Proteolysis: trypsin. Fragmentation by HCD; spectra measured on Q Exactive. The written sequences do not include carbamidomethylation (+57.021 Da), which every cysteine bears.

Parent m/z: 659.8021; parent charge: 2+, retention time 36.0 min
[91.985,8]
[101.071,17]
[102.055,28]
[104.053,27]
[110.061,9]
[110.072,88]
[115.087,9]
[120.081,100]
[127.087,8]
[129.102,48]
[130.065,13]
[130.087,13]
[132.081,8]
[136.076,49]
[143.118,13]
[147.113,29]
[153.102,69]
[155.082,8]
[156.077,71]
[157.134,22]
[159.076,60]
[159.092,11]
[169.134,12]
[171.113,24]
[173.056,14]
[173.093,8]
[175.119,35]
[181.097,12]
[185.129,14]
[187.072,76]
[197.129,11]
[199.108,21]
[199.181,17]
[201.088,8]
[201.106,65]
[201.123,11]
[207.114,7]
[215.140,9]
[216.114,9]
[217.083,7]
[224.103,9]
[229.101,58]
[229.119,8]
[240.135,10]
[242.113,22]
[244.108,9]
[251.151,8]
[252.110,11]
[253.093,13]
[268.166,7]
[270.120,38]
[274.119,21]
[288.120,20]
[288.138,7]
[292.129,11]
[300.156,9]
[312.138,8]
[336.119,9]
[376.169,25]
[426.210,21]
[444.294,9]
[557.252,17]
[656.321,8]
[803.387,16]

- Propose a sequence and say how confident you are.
  DATPMFVMGVNH, probability 99%

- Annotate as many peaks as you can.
  104.053 (immonium M), 110.072 (immonium H), 120.081 (immonium F), 156.077 (y1), 159.076 (a2), 187.072 (b2), 252.110 (y2-H2O), 253.093 (y2-NH3), 270.120 (y2), 288.120 (b3), 288.138 (int. VMG), 376.169 (int. PMF), 426.210 (y4), 557.252 (y5), 656.321 (y6), 803.387 (y7)

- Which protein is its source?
  Glyceraldehyde-3-phosphate dehydrogenase (gap, A0ABR9Z431), residues 125 to 136; number of other genes with the same peptide: 1.